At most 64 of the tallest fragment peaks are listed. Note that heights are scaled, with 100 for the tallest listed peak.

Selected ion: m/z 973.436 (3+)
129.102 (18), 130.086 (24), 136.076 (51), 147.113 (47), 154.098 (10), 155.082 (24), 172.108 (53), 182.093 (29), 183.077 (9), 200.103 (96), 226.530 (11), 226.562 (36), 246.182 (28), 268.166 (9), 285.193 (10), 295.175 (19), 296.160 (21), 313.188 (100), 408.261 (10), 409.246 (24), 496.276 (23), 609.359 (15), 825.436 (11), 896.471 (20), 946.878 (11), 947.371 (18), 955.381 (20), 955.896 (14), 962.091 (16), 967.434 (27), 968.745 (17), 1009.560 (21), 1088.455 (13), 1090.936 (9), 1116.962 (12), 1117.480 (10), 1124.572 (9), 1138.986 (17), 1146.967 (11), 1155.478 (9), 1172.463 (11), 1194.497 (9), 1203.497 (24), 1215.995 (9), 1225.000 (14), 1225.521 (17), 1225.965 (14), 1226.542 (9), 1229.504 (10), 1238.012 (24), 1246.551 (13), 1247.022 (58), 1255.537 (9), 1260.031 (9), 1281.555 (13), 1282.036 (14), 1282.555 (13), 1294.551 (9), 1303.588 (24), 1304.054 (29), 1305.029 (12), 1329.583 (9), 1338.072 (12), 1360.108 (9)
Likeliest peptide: QAILSETGGGETTSC[Carbamidomethyl]YTDLASELSYVK with a calcium ion in place of two protons (+37.947 Da) (unlocalised), fairly confident
From protein: cellulase (FOMPIDRAFT_100175, S8EE09) | Neutral mass: 2917.286 Da
Peak identities:
129.102 → y1-H2O
130.086 → y1-NH3
136.076 → imm. Y
147.113 → y1
172.108 → a2
182.093 → b2-H2O
183.077 → b2-NH3
200.103 → b2
246.182 → y2
285.193 → a3
295.175 → b3-H2O
296.160 → b3-NH3
313.188 → b3
408.261 → b4-H2O
409.246 → y3
496.276 → y4
609.359 → y5
825.436 → y7
896.471 → y8
967.434 → precursor-H2O 3+
1009.560 → y9
1088.455 → y20 2+
1124.572 → y10
1138.986 → y21 2+
1194.497 → y22-H2O 2+
1203.497 → y22 2+
1238.012 → y23-H2O 2+
1247.022 → y23 2+
1294.551 → y24-H2O 2+
1360.108 → y25 2+

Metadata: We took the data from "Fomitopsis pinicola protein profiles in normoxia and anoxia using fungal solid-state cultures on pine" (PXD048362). organism=Fomitopsis pinicola. The proteins were cleaved with trypsin. Spectra from Orbitrap Exploris 480.